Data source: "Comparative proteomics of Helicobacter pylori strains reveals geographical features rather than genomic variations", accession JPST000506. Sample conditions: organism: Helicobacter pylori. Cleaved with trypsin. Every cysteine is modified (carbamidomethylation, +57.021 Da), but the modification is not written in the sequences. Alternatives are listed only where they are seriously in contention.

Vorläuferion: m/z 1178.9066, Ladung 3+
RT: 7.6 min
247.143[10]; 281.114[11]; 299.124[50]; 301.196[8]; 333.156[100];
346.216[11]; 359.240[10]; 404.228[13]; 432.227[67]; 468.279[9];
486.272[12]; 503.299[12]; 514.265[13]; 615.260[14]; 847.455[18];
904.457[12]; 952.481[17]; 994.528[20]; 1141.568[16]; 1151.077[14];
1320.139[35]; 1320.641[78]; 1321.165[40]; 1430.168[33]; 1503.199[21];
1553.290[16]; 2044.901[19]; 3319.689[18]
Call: GQFVVFSMPEIGVVGANSKDDESFFSCAGILAR - 90%
Elemental formula: C157H240N40O49S2; Calculated monoisotopic mass: 3533.6959 Da; Share of listed intensity explained: 57%; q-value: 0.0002; Taxon: Helicobacter pylori; Observed mass: 3533.698 Da
Interpreted peaks: {"247.143": "int FV", "333.156": "b3+", "359.240": "y3+", "404.228": "a4+", "432.227": "b4+", "514.265": "b5-NH3+", "847.455": "y8+", "994.528": "y9+", "1141.568": "y10+", "1320.139": "y25++", "1320.641": "y25++ 13C", "2044.901": "y19+"}